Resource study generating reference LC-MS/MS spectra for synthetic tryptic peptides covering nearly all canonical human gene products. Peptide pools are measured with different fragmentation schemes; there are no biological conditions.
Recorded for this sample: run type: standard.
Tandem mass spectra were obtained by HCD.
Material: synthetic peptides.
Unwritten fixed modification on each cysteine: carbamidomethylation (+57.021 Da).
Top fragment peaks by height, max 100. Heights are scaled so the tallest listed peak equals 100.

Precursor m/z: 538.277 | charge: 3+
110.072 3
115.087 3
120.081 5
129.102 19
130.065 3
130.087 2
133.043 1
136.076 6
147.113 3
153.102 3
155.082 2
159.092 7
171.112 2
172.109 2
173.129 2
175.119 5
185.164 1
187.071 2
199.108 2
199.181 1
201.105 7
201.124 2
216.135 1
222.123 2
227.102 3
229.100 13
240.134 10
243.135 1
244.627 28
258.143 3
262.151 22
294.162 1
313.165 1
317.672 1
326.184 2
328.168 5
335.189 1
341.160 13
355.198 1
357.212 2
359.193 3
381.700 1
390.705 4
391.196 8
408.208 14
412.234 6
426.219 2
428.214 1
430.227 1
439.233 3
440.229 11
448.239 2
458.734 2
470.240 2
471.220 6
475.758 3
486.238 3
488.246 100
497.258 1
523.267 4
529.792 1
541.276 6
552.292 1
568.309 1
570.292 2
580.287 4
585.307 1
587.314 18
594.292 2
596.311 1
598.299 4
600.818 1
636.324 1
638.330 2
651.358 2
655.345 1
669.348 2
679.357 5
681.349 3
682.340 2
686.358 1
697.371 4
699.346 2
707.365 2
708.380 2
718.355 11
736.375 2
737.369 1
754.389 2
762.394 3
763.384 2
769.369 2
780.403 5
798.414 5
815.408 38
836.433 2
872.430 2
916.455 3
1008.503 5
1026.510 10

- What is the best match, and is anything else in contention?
  1) EKPGWVTPMVPESR, 0.95
2) EKPWGVTPMVPESR, 0.05

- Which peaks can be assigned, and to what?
  175.119 → y1 +R
262.151 → y2 +S
391.196 → y3 +E
488.246 → y4 +P
244.627 → y4(2+)
587.314 → y5 +V
294.162 → y5(2+)
718.355 → y6 +M
815.408 → y7 +P
408.208 → y7(2+)
916.455 → y8 +T
458.734 → y8(2+)
258.143 → b2 +EK
355.198 → b3 +P
598.299 → b5 +GW
697.371 → b6 +V
798.414 → b7 +T
448.239 → b8(2+) +P
1026.510 → b9 +M
470.240 → y4-H2O
471.220 → y4-NH3
570.292 → y5-NH3
240.134 → b2-H2O
580.287 → b5-H2O
679.357 → b6-H2O
780.403 → b7-H2O
390.705 → b7-H2O(2+)
439.233 → b8-H2O(2+)
1008.503 → b9-H2O
155.082 → int. PG
171.112 → int. TP-CO
173.129 → int. VT-CO
199.108 → int. TP
201.105 → int. PM-CO
201.124 → int. VT
227.102 → int. PE
229.100 → int. PM
328.168 → int. PMV
341.160 → int. PGW
440.229 → int. PGWV
541.276 → int. PGWVT
638.330 → int. PGWVTP
159.092 → immonium W